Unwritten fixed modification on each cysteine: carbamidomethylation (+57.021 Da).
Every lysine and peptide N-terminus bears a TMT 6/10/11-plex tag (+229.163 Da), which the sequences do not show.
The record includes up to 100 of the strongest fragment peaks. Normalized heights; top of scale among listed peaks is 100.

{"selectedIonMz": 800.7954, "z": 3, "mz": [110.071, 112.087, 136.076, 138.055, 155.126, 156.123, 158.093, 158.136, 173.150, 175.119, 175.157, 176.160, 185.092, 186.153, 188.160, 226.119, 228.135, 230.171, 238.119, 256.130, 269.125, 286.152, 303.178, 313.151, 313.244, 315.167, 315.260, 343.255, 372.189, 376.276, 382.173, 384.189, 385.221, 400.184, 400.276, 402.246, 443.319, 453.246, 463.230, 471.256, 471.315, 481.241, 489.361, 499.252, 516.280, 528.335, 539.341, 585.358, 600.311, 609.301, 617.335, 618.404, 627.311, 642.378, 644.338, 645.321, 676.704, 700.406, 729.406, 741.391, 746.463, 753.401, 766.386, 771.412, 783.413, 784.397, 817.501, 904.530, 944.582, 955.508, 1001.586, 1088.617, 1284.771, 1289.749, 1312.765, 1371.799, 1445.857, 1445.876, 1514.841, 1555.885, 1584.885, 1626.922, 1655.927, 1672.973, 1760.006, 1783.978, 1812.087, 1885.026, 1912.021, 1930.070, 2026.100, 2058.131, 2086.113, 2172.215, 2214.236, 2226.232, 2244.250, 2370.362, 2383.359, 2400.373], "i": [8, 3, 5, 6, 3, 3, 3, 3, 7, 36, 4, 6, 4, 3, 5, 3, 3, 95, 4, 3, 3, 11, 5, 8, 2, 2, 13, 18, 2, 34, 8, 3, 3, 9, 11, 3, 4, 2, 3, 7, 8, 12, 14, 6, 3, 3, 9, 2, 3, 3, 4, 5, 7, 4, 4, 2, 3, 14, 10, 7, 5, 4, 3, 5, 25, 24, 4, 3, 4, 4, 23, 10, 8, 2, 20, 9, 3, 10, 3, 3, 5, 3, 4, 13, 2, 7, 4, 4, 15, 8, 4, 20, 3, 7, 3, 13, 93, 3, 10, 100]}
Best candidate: LGAGGGSPEKSPSAQELK (confidence 99%)
Modifications: only the fixed ones
Formula: C96[13C]12H181N24[15N]3O33
Theoretical neutral mass: 2399.3629 Da
Explained intensity: 49%
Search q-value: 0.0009
Source protein: E3 ubiquitin-protein ligase CHIP (STUB1, Q9UNE7)
Protein positions: 13-30
Species: Homo sapiens
Explained peaks: 230.17 intact tag | 238.12 int(PSA-H2O) | 256.13 int(PSA) | 315.26 a1 | 343.26 b1 | 376.28 y1 | 384.19 int(PSAQ) | 400.28 b2 | 443.32 a3 | 471.32 b3 | 489.36 y2 | 528.34 b4 | 585.36 b5 | 618.40 y3 | 642.38 b6 | 700.41 b11++ | 729.41 b7 | 746.46 y4 | 817.50 y5 | 904.53 y6 | 955.51 b9 | 1001.59 y7 | 1088.62 y8 | 1284.77 a10 | 1312.77 b10 | 1445.88 y9 | 1912.02 b16 | 1930.07 y15 | 2058.13 y17 | 2400.37 precursor

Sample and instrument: The sample was sourced from Homo sapiens. Conditions of this sample: strain: iPSC line with NKX2-1 GFP and SFTPC tdTomato reporters; material: iPSC-derived alveolar epithelial type 2 cells; genotype: doxycycline-inducible KRAS G12D in AAVS1; extract: whole proteome; tmt mix: doxycycline vs vehicle. Enzyme used for proteolysis: trypsin. Tandem mass spectra were obtained on Q Exactive HF-X. The peak lists were processed by MaxQuant, which moves fragments of known charge to their 1+ m/z.